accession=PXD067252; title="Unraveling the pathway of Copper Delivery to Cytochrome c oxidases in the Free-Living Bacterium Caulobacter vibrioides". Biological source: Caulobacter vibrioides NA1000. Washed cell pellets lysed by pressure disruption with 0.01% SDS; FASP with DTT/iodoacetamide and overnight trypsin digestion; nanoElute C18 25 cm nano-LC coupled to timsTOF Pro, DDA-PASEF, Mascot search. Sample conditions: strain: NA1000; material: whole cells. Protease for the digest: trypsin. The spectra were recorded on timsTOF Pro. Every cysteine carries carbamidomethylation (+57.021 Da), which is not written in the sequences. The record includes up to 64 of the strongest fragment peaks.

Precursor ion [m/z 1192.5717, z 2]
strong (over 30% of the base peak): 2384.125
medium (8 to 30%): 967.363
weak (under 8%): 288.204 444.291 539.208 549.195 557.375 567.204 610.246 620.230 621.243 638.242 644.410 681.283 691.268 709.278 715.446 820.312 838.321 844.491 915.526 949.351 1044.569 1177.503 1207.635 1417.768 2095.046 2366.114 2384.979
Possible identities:
1. SSDGGYAAEEPLYEAEASLGVLR	0.99
Formula: C103H158N26O39; Explained intensity: 96%; Cleavages seen: 15 of 22; Protein match: NAD-specific glutamate dehydrogenase GdhZ (gdhZ, A0A0H3C571); Protein positions: 221-243; Precursor neutral mass: 2383.129 Da
Matched peaks: y2 288.204, y4 444.291, a6 539.208, b6-H2O 549.195, y5 557.375, b6 567.204, a7 610.246, b7-H2O 620.230, b7 638.242, y6 644.410, a8 681.283, b8-H2O 691.268, b8 709.278, y7 715.446, b9-H2O 820.312, b9 838.321, y8 844.491, y9 915.526, b10-H2O 949.351, b10 967.363, y10 1044.569, b12 1177.503, y11 1207.635, y13 1417.768, y20 2095.046, prec 2384.125